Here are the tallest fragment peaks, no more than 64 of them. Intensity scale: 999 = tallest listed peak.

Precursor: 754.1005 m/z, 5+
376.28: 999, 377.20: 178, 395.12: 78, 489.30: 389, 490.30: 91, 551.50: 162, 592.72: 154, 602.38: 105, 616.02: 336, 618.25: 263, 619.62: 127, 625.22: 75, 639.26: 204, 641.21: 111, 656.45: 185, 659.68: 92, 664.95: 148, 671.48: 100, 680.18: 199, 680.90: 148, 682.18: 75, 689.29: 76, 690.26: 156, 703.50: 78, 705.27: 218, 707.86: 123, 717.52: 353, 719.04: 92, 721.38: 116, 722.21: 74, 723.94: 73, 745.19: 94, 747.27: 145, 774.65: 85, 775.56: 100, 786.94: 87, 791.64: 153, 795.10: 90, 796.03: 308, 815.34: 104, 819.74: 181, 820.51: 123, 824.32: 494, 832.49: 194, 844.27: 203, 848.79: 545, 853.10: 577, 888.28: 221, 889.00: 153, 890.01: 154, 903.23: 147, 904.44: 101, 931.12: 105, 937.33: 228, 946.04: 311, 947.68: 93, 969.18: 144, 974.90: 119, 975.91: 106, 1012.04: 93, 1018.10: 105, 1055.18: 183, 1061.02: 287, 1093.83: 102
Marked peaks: 376.28 (y1), 489.30 (y2), 717.52 (y10++), 946.04 (b14-H3PO4++), 1061.02 (b16-H3PO4++), 618.25 (y3), 937.33 (b13++), 888.28 (b13-H3PO4++), 832.49 (y12++), 377.20 (y1 isotope), 890.01 (y13++), 903.23 (b5), 747.27 (y4), 641.21 (b3), 947.68 (y14++), 490.30 (y2 isotope)
Candidate: [TMT6plex]-YTFDFS[Phospho]EEEDDDADDDDDDNNDLEELK[TMT6plex]
Probability: 80%
Other possibilities: [TMT6plex]-YT[Phospho]FDFSEEEDDDADDDDDDNNDLEELK[TMT6plex] [15%]
The peaks do not settle the modification site.
Protein: DNA topoisomerase 2-beta (TOP2B, Q02880)
Organism: Homo sapiens
Neutral mass: 3765.466 Da

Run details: The biological source of the sample is Homo sapiens. Recorded for this sample: strain: HEK293T; material: cells; extract: phosphopeptide enrichment (Fe-NTA); fraction: 2. Digest: trypsin. MS2 spectra: CID, acquired on Orbitrap Fusion Lumos. Low-resolution MS/MS; allow 0.5 m/z on fragment masses.